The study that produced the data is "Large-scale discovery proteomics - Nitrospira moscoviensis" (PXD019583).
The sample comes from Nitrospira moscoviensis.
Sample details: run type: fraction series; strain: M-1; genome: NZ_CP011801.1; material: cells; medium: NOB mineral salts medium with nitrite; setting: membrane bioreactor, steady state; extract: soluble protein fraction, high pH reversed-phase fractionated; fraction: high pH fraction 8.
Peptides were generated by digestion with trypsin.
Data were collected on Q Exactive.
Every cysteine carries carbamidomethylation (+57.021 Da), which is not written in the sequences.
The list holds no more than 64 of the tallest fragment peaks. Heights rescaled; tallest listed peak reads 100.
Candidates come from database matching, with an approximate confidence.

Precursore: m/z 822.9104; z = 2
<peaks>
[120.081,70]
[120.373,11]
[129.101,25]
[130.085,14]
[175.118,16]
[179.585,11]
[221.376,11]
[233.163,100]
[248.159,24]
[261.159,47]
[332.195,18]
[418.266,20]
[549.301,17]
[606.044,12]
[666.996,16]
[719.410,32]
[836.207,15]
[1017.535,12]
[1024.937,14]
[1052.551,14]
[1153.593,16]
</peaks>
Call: FIACTTTMGLMGITK (99%)
Elemental formula: C71H121N17O21S3 | Monoisotopic mass: 1643.8085 Da | Bonds covered: 8 of 14 | Taxon: Nitrospira moscoviensis | Measured neutral mass: 1643.806 Da | Order taken from the database: F1-I2, T6-M8, G9-L10, G12-I13, T14-K15
Explained peaks:
mz,ion
233.163,a2
120.081,imm F
261.159,b2
719.410,y7
129.101,y1-18
248.159,y2
418.266,y4
332.195,b3
549.301,y5
1153.593,y11
1052.551,y10
130.085,y1-17